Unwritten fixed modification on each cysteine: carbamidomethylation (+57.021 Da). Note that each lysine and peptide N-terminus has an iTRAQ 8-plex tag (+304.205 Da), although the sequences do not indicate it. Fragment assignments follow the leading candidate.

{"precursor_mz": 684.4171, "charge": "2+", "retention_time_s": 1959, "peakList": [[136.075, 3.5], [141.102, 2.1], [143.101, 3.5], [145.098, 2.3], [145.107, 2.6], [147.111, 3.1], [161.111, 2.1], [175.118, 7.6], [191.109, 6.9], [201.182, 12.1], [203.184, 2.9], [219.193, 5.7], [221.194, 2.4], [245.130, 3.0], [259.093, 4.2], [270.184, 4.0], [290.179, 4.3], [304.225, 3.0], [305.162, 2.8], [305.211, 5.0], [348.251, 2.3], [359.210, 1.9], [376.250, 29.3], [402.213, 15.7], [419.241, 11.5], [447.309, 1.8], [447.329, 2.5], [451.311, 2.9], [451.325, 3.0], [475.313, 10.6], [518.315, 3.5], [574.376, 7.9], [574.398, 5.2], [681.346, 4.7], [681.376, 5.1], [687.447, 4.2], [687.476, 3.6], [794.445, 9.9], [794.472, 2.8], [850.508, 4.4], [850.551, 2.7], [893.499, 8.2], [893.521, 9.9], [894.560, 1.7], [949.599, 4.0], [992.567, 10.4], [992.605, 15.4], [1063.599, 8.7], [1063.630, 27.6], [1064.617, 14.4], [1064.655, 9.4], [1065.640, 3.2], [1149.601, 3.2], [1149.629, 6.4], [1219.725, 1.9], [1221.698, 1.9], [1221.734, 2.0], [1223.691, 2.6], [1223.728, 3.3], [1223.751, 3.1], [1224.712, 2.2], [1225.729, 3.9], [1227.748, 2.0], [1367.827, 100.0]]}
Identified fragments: 175.118 = y1 +R | 419.241 = y3 +PF | 518.315 = y4 +V | 681.376 = y5 +Y | 794.445 = y6 +I | 893.521 = y7 +V | 992.605 = y8 +V | 376.250 = b1 +A | 475.313 = b2 +V | 574.376 = b3 +V | 687.476 = b4 +I | 850.551 = b5 +Y | 949.599 = b6 +V | 305.162 = y2-17 | 402.213 = y3-17 | 348.251 = a1 | 447.329 = a2 | 1367.827 = precursor | 136.075 = Imm-Y | 305.211 = intact tag
Candidates, best first:
1. AVVIYVPFR (99%)
Modified residues: only the fixed ones; Chemical formula: C60[13C]7H106N15[15N]O14; Error: -6.1 ppm; Explained intensity: 55%; Bonds covered: 7 of 8; Measured neutral mass: 1366.820 Da

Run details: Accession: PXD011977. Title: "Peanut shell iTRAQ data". The analysed material came from Arachis hypogaea. Conditions of this sample: run type: fraction series; material: shell; extract: high-pH reversed-phase peptide fraction; itraq channels: mixed treatment conditions. The proteins underwent trypsin digestion. The mass spectrometer used for acquisition was TripleTOF 5600.